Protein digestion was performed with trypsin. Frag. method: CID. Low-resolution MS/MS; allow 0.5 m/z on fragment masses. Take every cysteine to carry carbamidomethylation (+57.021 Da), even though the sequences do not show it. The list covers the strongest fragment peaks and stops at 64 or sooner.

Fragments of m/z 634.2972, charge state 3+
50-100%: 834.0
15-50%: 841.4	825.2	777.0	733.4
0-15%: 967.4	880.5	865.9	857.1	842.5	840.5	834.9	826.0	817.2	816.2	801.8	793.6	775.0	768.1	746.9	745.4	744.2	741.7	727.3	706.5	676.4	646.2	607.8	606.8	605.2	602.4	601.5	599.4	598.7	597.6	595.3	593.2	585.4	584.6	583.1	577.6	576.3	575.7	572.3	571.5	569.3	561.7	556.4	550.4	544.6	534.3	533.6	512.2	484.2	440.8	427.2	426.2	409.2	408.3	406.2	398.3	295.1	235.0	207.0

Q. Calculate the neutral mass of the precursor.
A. 1899.870 Da, where the mass equals 3 times (m/z − 1.00728).

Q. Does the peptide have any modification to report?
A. No, none.

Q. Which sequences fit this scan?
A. SFNSNLTAVSSSHYGSSR
Certainty: high

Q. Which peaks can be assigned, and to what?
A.
ion	m/z
y16²⁺	834.0
y15²⁺ or b15²⁺	777.0
y16-H2O²⁺	825.2
y14²⁺	733.4
y13²⁺	676.4
b5 or y16-H2O³⁺	550.4
y5	569.3
a2	207.0
y9	967.4
b2	235.0
y8	880.5

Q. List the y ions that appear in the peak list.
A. y5, y8, y9, y13, y14 and y16.

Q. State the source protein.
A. Isoform 2 of Erbin (Erbin, Q80TH2-2, Mus musculus), residues 1209 to 1226.

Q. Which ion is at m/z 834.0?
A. m/z 834.0 corresponds to y16²⁺, i.e. the last 16 residues (NSNLTAVSSSHYGSSR), charge 2+.